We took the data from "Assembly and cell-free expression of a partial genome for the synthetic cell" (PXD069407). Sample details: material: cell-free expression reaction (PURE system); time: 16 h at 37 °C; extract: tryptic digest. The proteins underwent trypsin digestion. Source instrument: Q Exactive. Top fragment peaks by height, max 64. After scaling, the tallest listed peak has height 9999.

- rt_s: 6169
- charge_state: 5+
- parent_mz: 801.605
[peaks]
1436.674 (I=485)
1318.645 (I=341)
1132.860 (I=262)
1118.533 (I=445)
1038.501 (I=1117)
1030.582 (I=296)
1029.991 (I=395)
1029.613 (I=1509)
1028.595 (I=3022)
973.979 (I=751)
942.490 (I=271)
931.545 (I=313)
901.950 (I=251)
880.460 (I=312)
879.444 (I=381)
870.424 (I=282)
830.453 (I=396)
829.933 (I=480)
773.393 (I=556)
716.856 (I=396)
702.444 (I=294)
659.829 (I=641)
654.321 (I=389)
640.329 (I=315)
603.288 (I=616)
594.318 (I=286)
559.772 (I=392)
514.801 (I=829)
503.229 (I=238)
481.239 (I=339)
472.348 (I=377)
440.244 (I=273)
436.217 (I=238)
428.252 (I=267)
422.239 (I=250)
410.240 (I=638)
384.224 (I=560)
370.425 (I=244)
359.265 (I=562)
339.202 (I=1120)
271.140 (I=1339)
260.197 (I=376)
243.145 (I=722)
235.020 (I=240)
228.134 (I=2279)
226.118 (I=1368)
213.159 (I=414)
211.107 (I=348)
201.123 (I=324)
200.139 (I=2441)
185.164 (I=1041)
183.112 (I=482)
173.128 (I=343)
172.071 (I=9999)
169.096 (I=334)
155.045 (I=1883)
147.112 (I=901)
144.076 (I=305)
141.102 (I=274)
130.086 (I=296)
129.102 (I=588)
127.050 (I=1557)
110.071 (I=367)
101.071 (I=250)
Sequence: GNVINLSLGFSHPVDHQLPAGITAEC(gsh)PTQTEIVLK
Certainty: 40%
Explained peaks: b2 at 172.071, y9 at 1028.595, int IN-CO at 200.139, int IN at 228.134, b2-NH3 at 155.045, int PAG at 226.118, b3 at 271.140, int QLP at 339.202, y17++ at 1038.501, int VI-CO at 185.164, y1 at 147.112, y9++ at 514.801, a3 at 243.145, int QLPA at 410.240, y1-H2O at 129.102, y3 at 359.265, b4 at 384.224, y10 at 1436.674, int LS-H2O at 183.112, int VI at 213.159, y17-NH3++ at 1029.991, y4 at 472.348, y2 at 260.197, imm H at 110.071, int LS-CO at 173.128, b5-NH3 at 481.239, int PA at 169.096, int LS at 201.123, y8 at 931.545, a2 at 144.076, y1-NH3 at 130.086, y6 at 702.444, b6-NH3 at 594.318, int PA-CO at 141.102, int INLS at 428.252, imm Q at 101.071